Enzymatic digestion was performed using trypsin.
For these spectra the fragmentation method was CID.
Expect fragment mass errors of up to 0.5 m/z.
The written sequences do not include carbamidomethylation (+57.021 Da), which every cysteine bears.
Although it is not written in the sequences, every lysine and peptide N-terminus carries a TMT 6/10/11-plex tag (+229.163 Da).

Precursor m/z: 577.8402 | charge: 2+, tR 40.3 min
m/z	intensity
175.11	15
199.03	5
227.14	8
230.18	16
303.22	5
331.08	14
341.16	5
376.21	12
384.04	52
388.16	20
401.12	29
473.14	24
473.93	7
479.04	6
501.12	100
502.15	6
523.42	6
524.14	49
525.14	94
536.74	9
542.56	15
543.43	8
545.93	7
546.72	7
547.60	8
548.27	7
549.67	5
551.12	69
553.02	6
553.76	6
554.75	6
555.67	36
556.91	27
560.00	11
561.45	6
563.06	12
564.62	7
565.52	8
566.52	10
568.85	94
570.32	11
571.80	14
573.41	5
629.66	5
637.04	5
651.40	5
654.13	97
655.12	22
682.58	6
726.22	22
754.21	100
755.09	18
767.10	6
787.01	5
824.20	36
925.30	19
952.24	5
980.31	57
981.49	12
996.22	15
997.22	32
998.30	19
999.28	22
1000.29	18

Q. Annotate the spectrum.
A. y1 175.11 | y3 401.12 | y6 654.13 | y7 767.10 | y7^2 384.04 | y8 824.20 | b1 331.08 | b2 388.16 | b3 501.12 | b6 754.21 | b8 980.31 | a3 473.14 | a6 726.22 | prec-H2O^2 568.85 | b3+i 502.15 | b6+i 755.09 | b8+i 981.49

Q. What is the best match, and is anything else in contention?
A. TGLPGVPER
ID confidence: confident, 99%

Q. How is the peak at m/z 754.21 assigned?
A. The m/z 754.21 peak is b6, meaning the first 6 residues (TGLPGV), charge 1+.

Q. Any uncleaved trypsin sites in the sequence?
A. No.

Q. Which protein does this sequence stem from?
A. Dual specificity tyrosine-phosphorylation-regulated kinase 2 (Dyrk2, Q5U4C9), residues 115 to 123.